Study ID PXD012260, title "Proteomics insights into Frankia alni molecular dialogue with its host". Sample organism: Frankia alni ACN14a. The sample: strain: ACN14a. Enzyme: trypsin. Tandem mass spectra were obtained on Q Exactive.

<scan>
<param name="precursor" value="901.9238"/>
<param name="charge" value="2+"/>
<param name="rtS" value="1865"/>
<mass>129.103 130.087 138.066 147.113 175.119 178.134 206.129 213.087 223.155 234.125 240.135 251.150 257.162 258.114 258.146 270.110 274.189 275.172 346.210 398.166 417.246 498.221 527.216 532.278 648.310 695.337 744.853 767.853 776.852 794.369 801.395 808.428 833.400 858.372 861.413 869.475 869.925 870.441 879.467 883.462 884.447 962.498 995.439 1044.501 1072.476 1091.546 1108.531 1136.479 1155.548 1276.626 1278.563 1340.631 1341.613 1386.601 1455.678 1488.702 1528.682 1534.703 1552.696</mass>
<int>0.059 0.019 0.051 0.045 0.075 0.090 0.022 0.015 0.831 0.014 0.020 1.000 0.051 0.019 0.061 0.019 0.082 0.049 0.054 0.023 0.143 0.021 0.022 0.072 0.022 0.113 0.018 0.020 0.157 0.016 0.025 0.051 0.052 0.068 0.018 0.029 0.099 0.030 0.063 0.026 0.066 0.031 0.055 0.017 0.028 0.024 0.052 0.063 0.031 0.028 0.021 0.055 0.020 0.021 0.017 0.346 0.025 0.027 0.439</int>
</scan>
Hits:
- HLPDGQEM(ox)AIYDAAQK - 99%
Monoisotopic mass: 1801.8305 Da
Precursor error: +1.4 ppm
Explained intensity: 85%
Backbone bonds with an ion: 13 of 15
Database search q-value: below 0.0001
Measured neutral mass: 1801.833 Da
Peak annotations: 147.113 -> y1 | 275.172 -> y2 | 346.210 -> y3 | 417.246 -> y4 | 532.278 -> y5 | 695.337 -> y6 | 808.428 -> y7 | 879.467 -> y8 | 1155.548 -> y10 | 1340.631 -> y12 | 1455.678 -> y13 | 1552.696 -> y14 | 776.852 -> y14++ | 833.400 -> y15++ | 251.150 -> b2 | 648.310 -> b6 | 995.439 -> b9 | 498.221 -> b9++ | 1108.531 -> b10 | 1386.601 -> b12 | 1528.682 -> b14 | 129.103 -> y1-H2O | 130.087 -> y1-NH3 | 257.162 -> y2-H2O | 258.146 -> y2-NH3 | 962.498 -> y9-CH4SO | 1091.546 -> y10-CH4SO | 1276.626 -> y12-CH4SO | 1488.702 -> y14-CH4SO | 1534.703 -> y14-H2O | 744.853 -> y14-CH4SO++ | 767.853 -> y14-H2O++ | 801.395 -> y15-CH4SO++ | 223.155 -> a2 | 869.925 -> precursor-CH4SO++ | 213.087 -> int PD | 270.110 -> int PDG | 398.166 -> int PDGQ | 527.216 -> int PDGQE